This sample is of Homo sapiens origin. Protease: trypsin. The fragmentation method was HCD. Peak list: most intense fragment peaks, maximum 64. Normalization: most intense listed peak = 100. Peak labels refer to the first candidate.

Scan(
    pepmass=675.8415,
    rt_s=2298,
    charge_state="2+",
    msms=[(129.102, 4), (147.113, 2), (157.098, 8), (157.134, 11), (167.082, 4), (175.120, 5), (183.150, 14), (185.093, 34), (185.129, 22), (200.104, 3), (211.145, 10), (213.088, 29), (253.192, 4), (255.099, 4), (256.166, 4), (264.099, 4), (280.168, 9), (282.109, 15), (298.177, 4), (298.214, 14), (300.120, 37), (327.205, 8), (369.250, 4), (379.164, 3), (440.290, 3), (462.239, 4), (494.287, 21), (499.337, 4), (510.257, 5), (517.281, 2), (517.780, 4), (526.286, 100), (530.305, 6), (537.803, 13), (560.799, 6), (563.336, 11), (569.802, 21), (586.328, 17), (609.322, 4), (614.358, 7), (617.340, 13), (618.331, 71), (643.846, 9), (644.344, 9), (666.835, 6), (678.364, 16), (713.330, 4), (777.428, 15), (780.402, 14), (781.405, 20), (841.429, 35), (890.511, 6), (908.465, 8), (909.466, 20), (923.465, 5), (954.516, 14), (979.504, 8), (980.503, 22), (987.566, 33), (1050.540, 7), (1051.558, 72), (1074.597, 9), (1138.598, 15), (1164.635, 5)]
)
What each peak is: 526.29 y8++; 1051.56 y8; 618.33 y10++; 300.12 b3; 841.43 y6; 185.09 a2; 987.57 y8-CH4SO; 213.09 b2; 569.80 y9++; 494.29 y8-CH4SO++; 586.33 y10-CH4SO++; 678.36 y5; 282.11 b3-H2O; 1138.60 y9; 777.43 y6-CH4SO; 954.52 y7; 183.15 int PL-CO; 537.80 y9-CH4SO++; 563.34 y4; 211.15 int PL; 644.34 parent-CH4SO++ 13C; 643.85 parent-CH4SO++; 280.17 int SPL-H2O; 1074.60 y9-CH4SO; 890.51 y7-CH4SO; 666.84 parent-H2O++; 560.80 y9-H2O++; 510.26 b5; 499.34 y4-CH4SO; 609.32 y10-H2O++; 129.10 y1-H2O; 298.18 int SPL; 379.16 b4-H2O; 517.28 y8-H2O++; 147.11 y1
Suggested sequence: DPSPLYDM(ox)LRK (99%)
Modified residues: oxidation on M8
Molecular formula: C59H95N15O19S
Theoretical neutral mass: 1349.6649 Da
Matched intensity: 73%
Protein match: Protein Mdm4 (MDM4, O15151)
Species: Homo sapiens
Order not fixed by the main ion series: M8-R10